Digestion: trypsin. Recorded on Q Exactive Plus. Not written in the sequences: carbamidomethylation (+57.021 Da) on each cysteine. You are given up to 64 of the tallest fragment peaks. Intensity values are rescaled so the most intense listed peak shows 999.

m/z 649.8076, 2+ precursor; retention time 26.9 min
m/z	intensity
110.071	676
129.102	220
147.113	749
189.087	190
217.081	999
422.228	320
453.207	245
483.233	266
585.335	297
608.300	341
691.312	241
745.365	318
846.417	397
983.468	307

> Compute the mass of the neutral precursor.
A neutral mass of 1297.601 Da follows from (m/z − 1.00728) × 2.

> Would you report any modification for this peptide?
None.

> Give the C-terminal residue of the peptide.
The residue is lysine (K).

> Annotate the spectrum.
147.113 is y1, 422.228 is y4, 608.300 is y5, 745.365 is y6, 846.417 is y7, 983.468 is y8, 217.081 is b2, 453.207 is b4, 691.312 is b6, 129.102 is y1-H2O, 483.233 is y8-H2O++, 189.087 is a2, 110.071 is immonium H

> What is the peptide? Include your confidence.
SEVHTHWSSTK - confident

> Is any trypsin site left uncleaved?
It has none.